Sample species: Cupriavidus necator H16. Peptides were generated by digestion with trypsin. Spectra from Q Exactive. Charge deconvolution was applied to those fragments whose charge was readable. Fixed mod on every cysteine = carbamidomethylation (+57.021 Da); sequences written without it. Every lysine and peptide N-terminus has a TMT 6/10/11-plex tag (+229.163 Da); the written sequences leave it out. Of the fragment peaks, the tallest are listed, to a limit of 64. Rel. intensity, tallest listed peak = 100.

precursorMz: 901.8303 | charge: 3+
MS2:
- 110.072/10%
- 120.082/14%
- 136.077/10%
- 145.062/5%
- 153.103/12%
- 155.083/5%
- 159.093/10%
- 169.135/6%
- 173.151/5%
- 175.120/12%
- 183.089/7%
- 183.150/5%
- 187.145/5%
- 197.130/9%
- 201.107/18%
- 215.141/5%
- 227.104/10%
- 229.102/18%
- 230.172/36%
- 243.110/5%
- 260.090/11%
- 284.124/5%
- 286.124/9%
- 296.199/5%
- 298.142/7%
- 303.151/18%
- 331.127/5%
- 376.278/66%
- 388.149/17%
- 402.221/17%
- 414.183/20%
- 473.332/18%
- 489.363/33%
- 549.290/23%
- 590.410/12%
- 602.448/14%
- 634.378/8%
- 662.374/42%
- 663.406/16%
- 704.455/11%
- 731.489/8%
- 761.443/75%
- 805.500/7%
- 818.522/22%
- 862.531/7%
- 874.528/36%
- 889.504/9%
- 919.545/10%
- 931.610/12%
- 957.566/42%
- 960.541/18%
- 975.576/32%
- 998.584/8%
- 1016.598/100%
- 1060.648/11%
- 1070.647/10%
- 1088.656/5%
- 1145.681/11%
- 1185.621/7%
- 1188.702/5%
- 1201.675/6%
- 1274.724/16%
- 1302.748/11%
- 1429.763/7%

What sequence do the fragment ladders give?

With a charge of 3+, the precursor at m/z 901.8303 amounts to 2702.469 Da as a neutral molecule.

Series: y; read from: C-terminus; start: water plus a proton (19.018):
y1 376.278: +357.260 = K(+229.16)
y2 489.363: +113.085 = L/I
y3 590.410: +101.047 = T
y4 704.455: +114.045 = N
y5 805.500: +101.045 = T
y6 862.531: +57.031 = G
y7 919.545: +57.014 = G
y8 1016.598: +97.053 = P
y10 1201.675: +185.077 = a gap, perhaps A + N, or G + Q
y12 1429.763: +228.088 = a gap, perhaps M + P, or N + N
Last y ion to MH+: 1273.71 = an unassigned stretch

b series (read from the N-terminus; start 1.007, a proton):
b2 402.221: +401.214 = a gap, perhaps D + G, after taking off the terminal +229.16
b3 549.290: +147.069 = F
b4 662.374: +113.084 = L/I
b5 761.443: +99.069 = V
b6 874.528: +113.085 = L/I
b7 975.576: +101.048 = T
b8 1088.656: +113.080 = L/I
b9 1145.681: +57.025 = G
b10 1274.724: +129.043 = E

These singly charged ions give only part of the sequence: {401.214}FLVLTLGE{228.088}{185.077}PGGTNTLK. Each L may be isoleucine.

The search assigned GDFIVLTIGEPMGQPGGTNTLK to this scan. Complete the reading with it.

(+229.16)-GD accounts for the 401.214 gap (calc. 401.211).
PM accounts for the 228.088 gap (calc. 228.093).
GQ accounts for the 185.077 gap (calc. 185.080).
Total: 2702.472 Da calculated, 2702.469 Da from the precursor.

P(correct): 0.99
Ion assignments: imm F (120.082), int(PG) (155.083), int(LT-CO) (187.145), int(LT-H2O) (197.130), int(PM-CO) (201.107), int(LT) (215.141), int(EP) (227.104), int(PM) (229.102), intact tag (230.172), int(GEP) (284.124), int(PMG) (286.124), y1 (376.278), b2 (402.221), int(PMGQ) (414.183), y2 (489.363), b3 (549.290), y3 (590.410), a4 (634.378), b4 (662.374), y4 (704.455), b5 (761.443), y5 (805.500), y6 (862.531), b6 (874.528), y7 (919.545), b7-H2O (957.566), b7 (975.576), y8-H2O (998.584), y8 (1016.598), b8-H2O (1070.647), b8 (1088.656), b9 (1145.681), y10 (1201.675), b10 (1274.724), y12 (1429.763)